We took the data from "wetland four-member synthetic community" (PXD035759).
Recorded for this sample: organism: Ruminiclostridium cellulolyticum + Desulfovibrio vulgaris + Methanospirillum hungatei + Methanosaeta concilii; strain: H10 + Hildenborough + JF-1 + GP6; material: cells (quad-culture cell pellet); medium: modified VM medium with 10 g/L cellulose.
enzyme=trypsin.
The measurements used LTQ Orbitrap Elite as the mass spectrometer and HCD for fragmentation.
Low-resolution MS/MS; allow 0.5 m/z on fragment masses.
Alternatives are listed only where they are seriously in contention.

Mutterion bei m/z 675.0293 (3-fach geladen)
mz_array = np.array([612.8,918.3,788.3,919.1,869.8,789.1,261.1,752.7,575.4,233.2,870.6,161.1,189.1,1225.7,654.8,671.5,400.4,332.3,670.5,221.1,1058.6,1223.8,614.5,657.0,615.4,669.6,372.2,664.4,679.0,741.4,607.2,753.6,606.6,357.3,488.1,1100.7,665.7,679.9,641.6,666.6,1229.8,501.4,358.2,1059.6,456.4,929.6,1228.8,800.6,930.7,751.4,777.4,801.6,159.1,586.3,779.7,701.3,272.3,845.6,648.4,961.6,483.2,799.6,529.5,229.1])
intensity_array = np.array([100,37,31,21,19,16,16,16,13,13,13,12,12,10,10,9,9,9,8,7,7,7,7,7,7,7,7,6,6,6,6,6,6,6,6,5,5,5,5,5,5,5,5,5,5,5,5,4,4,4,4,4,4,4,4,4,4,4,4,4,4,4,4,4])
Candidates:
1. TSPYAFQGLEEEGLKLLK 0.99
Modifications: none; Formula: C93H147N21O29; Theoretical neutral mass: 2022.0674 Da; Matched intensity: 48%; Cleavages seen: 13 of 17; Taxon: Ruminiclostridium cellulolyticum; Precursor neutral mass: 2022.066 Da; Order not fixed by the main ion series: G8-L9, K15-K18
Peak assignments: 501.4 = y4; 614.5 = y5; 671.5 = y6; 800.6 = y7; 929.6 = y8; 1058.6 = y9; 1228.8 = y11; 679.0 = y12^2+; 752.7 = y13^2+; 788.3 = y14^2+; 869.8 = y15^2+; 918.3 = y16^2+; 961.6 = y17^2+; 189.1 = b2; 483.2 = b9^2+; 777.4 = b7-H2O; 161.1 = a2; 612.8 = b11^2+ or y16^3+; 1059.6 = y9 isotope